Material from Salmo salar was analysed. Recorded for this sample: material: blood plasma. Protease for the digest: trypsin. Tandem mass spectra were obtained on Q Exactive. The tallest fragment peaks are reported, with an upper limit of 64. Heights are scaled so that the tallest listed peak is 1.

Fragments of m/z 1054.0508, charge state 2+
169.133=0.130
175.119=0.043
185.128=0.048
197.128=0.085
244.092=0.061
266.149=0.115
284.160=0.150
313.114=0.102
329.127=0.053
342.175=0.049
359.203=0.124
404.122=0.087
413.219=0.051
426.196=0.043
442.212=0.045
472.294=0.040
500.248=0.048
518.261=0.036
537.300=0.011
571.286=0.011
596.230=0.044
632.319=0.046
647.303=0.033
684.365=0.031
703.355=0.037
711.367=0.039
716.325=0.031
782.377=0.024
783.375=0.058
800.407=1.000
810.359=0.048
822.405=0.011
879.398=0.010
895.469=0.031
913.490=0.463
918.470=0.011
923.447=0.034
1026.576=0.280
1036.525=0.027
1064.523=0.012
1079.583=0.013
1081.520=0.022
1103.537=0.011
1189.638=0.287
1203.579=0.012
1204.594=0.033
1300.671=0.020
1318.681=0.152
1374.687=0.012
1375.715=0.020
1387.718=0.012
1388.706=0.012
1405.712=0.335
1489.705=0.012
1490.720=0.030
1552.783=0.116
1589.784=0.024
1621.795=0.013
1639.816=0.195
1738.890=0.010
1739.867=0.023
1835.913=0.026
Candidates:
1. LASPVSFSEYILPAC[Carbamidomethyl]LPSR (confidence 99%)
Modifications: carbamidomethylation on C15 | Chemical formula: C96H151N23O28S | Theoretical neutral mass: 2106.0820 Da | Error: +2.4 ppm | Bond coverage: 14 of 18 | Protein match: Vitamin K-dependent protein C (proc, A0A1S3LUK3) | Protein positions: 287-305 | Species: Salmo salar | Observed mass: 2106.087 Da
Labelled peaks: PV-CO internal at 169.133, y1 at 175.119, b2 at 185.128, PV internal at 197.128, SPV-H2O internal at 266.149, SPV internal at 284.160, PAC[Carbamidomethyl] internal at 329.127, y3-NH3 at 342.175, y3 at 359.203, LPAC[Carbamidomethyl] internal at 442.212, PVSFS internal at 518.261, b6-H2O at 537.300, y5 at 632.319, PVSFSE internal at 647.303, b7-H2O at 684.365, y6 at 703.355, y7-NH3 at 783.375, y7 at 800.407, y8 at 913.490, y9 at 1026.576, b10 at 1081.520, y10 at 1189.638, y11-H2O at 1300.671, y11 at 1318.681, y12 at 1405.712, y13 at 1552.783, y14-H2O at 1621.795, y14 at 1639.816, y15 at 1738.890